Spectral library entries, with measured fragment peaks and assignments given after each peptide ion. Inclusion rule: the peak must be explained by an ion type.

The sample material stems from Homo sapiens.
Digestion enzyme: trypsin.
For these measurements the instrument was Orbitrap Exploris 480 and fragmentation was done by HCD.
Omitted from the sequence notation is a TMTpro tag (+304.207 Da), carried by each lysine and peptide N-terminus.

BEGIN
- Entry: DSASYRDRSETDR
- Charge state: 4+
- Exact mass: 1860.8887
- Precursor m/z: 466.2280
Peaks
112.087 | 24% imm R-NH3
136.076 | 31% imm Y
157.109 | 7% y_1-H2O
158.092 | 12% y_1-NH3
159.077 | 6% int SA
175.119 | 100% y_1
290.146 | 4% y_2
305.215 | 12% tag ion
382.188 | 11% y_6²⁺
391.194 | 10% y_3
420.241 | 22% b_1
481.559 | 23% y_12³⁺
507.273 | 15% b_2
509.239 | 5% y_8-NH3²⁺
578.311 | 5% b_3
589.257 | 7% y_5-H2O
590.770 | 8% y_9-NH3²⁺
607.268 | 8% y_5
634.286 | 22% y_10-NH3²⁺
669.803 | 8% y_11-NH3²⁺
713.322 | 13% y_12-NH3²⁺
861.374 | 4% y_7-NH3
END
Probability correct: 0.99

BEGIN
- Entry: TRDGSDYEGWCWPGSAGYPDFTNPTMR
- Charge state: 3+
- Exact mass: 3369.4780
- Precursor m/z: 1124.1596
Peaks
120.081 | 8% imm F
136.076 | 31% imm Y
155.082 | 15% int PG
158.092 | 6% y_1-NH3
159.092 | 100% imm W
175.119 | 31% y_1
212.103 | 7% int NP
213.087 | 14% int PD
224.103 | 11% int PGS-H2O
242.114 | 12% int PGS
295.140 | 7% int TNP-H2O
305.215 | 11% tag ion
313.151 | 6% int TNP
360.155 | 6% int PDF
468.739 | 23% b_6²⁺
487.231 | 14% y_4-NH3
504.259 | 23% y_4
601.277 | 9% y_5-NH3
618.304 | 11% y_5
643.304 | 15% b_9²⁺
719.353 | 9% y_6
736.343 | 9% b_10²⁺
736.846 | 9% b_10²⁺ M+1
787.846 | 20% b_11²⁺
866.419 | 59% y_7
919.444 | 10% b_6-NH3
936.471 | 29% b_6
981.448 | 11% y_8
1078.498 | 60% y_9
1200.586 | 8% a_8
1228.572 | 5% b_8
1285.598 | 16% b_9
1298.585 | 17% y_11
1369.623 | 6% y_12
1513.679 | 9% y_14
1514.682 | 12% y_14 M+1
1546.694 | 16% a_11
1574.682 | 9% b_11
1575.678 | 14% b_11 M+1
1610.723 | 23% y_15
1611.729 | 34% y_15 M+1
END
Probability correct: 0.99